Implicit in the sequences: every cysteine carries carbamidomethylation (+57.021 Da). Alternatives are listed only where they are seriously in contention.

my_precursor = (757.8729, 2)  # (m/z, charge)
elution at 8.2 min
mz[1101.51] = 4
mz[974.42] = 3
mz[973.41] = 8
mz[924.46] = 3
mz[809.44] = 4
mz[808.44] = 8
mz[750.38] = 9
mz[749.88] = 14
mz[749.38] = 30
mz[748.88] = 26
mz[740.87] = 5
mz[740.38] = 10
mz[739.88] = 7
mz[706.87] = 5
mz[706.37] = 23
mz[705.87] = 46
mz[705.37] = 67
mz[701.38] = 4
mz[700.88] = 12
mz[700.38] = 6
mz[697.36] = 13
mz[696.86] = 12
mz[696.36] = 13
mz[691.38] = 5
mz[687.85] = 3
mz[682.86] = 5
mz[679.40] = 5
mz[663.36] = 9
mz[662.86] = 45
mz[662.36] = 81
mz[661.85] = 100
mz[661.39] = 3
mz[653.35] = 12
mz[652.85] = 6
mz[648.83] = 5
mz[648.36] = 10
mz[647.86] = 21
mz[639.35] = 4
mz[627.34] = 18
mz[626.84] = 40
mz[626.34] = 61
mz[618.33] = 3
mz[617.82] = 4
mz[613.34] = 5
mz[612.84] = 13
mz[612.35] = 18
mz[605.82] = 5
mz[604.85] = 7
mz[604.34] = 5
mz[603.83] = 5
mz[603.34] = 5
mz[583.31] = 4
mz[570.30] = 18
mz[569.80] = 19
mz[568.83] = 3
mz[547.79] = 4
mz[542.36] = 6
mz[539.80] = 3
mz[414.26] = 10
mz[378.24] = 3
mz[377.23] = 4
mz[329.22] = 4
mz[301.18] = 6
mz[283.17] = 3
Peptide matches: {"DGKIKHEDTNLASS": "favoured, 75%", "DGKLKHEDTNLASS": "outside chance, 25%"}
The sequence fits with Ile and with Leu.
Precursor neutral mass: 1513.731 Da
Fragment ions (top candidate):
mz[1101.51] = 4 (y_10)
mz[974.42] = 3 (y_9 isotope)
mz[973.41] = 8 (y_9)
mz[924.46] = 3 (unassigned)
mz[809.44] = 4 (b_7 isotope)
mz[808.44] = 8 (b_7)
mz[750.38] = 9 (unassigned)
mz[749.88] = 14 (unassigned)
mz[749.38] = 30 (unassigned)
mz[748.88] = 26 (precursor-H2O 2+)
mz[740.87] = 5 (unassigned)
mz[740.38] = 10 (unassigned)
mz[739.88] = 7 (unassigned)
mz[706.87] = 5 (unassigned)
mz[706.37] = 23 (unassigned)
mz[705.87] = 46 (unassigned)
mz[705.37] = 67 (b_13 2+)
mz[701.38] = 4 (unassigned)
mz[700.88] = 12 (unassigned)
mz[700.38] = 6 (y_13 2+)
mz[697.36] = 13 (unassigned)
mz[696.86] = 12 (unassigned)
mz[696.36] = 13 (unassigned)
mz[691.38] = 5 (unassigned)
mz[687.85] = 3 (unassigned)
mz[682.86] = 5 (unassigned)
mz[679.40] = 5 (b_6)
mz[663.36] = 9 (unassigned)
mz[662.86] = 45 (unassigned)
mz[662.36] = 81 (b_6-NH3)
mz[661.85] = 100 (b_12 2+)
mz[661.39] = 3 (b_6-H2O)
mz[653.35] = 12 (unassigned)
mz[652.85] = 6 (unassigned)
mz[648.83] = 5 (unassigned)
mz[648.36] = 10 (unassigned)
mz[647.86] = 21 (unassigned)
mz[639.35] = 4 (unassigned)
mz[627.34] = 18 (unassigned)
mz[626.84] = 40 (unassigned)
mz[626.34] = 61 (b_11 2+)
mz[618.33] = 3 (unassigned)
mz[617.82] = 4 (unassigned)
mz[613.34] = 5 (unassigned)
mz[612.84] = 13 (unassigned)
mz[612.35] = 18 (unassigned)
mz[605.82] = 5 (unassigned)
mz[604.85] = 7 (unassigned)
mz[604.34] = 5 (unassigned)
mz[603.83] = 5 (unassigned)
mz[603.34] = 5 (unassigned)
mz[583.31] = 4 (unassigned)
mz[570.30] = 18 (unassigned)
mz[569.80] = 19 (b_10 2+)
mz[568.83] = 3 (unassigned)
mz[547.79] = 4 (unassigned)
mz[542.36] = 6 (b_5)
mz[539.80] = 3 (unassigned)
mz[414.26] = 10 (b_4)
mz[378.24] = 3 (unassigned)
mz[377.23] = 4 (y_4)
mz[329.22] = 4 (unassigned)
mz[301.18] = 6 (b_3)
mz[283.17] = 3 (b_3-H2O)

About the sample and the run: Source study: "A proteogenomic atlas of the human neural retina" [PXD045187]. Source organism: Homo sapiens. Conditions of this sample: material: neural retina; clinical group: healthy (no visual impairment). The enzyme used for digestion was chymotrypsin. MS instrument: timsTOF Pro 2. Fragments were measured at unit resolution, so match them within 0.5 m/z.